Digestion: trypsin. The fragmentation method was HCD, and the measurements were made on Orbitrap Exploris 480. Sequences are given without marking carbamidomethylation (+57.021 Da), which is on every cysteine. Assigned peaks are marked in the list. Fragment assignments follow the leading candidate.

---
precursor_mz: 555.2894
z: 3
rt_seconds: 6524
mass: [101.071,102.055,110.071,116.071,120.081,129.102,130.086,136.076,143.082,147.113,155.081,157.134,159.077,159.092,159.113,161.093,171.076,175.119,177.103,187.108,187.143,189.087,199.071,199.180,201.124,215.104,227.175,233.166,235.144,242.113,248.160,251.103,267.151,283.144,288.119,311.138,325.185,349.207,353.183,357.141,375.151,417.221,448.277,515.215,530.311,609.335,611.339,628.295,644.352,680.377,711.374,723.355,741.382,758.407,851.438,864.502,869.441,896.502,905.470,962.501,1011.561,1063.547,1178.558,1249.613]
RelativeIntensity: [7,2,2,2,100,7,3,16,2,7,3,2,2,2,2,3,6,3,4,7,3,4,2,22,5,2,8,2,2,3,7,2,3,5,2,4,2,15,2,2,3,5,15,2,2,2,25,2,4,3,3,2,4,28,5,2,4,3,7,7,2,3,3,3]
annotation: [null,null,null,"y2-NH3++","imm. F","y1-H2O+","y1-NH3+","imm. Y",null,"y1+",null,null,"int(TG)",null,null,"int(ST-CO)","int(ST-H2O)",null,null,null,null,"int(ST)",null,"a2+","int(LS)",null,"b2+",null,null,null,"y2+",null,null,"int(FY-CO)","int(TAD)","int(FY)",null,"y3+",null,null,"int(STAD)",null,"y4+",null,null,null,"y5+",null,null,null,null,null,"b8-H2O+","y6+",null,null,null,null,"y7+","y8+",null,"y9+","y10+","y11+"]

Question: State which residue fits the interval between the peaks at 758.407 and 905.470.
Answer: The distance between the peaks is 147.063, which fits the residue mass of phenylalanine (F), 147.068.

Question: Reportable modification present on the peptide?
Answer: None to report.

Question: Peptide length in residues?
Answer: Residue count: 15.

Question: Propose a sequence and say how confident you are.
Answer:
* LLSTADTGFFYVTTK (0.99)

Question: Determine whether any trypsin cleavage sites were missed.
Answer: No site was missed.

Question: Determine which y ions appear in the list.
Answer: y1, y2, y3, y4, y5, y6, y7, y8, y9, y10 and y11.